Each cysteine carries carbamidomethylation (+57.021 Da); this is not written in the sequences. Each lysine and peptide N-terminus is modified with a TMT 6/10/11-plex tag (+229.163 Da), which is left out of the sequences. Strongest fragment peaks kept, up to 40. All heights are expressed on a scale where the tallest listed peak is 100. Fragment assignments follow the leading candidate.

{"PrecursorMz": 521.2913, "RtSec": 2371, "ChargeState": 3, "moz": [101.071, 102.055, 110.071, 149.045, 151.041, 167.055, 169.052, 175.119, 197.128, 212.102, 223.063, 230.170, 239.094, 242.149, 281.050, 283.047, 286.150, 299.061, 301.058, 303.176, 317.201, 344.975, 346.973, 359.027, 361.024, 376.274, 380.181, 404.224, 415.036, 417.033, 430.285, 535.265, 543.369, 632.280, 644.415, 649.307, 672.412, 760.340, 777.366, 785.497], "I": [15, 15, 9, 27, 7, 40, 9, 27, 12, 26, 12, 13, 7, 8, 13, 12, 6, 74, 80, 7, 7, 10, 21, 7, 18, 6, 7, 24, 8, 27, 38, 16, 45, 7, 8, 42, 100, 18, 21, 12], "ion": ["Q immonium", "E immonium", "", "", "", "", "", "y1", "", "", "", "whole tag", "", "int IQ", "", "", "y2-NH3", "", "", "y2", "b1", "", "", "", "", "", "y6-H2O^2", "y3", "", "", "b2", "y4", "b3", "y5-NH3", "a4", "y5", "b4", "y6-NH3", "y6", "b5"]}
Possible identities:
#1 SLLEIQNMTQR (99%)
Molecular formula: C63[13C]4H117N18[15N]O21S
Calculated mass: 1560.8497 Da
Error: +1.5 ppm
Bond coverage: 10 of 10
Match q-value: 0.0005
Neutral mass: 1560.852 Da

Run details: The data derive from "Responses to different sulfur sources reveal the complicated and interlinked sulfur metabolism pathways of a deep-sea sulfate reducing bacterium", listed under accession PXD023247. This sample is of Oceanidesulfovibrio marinus origin. Recorded for this sample: run type: fraction series; strain: CS1; material: cells. The proteins were cleaved with trypsin. Spectra were recorded on Q Exactive Plus using HCD fragmentation.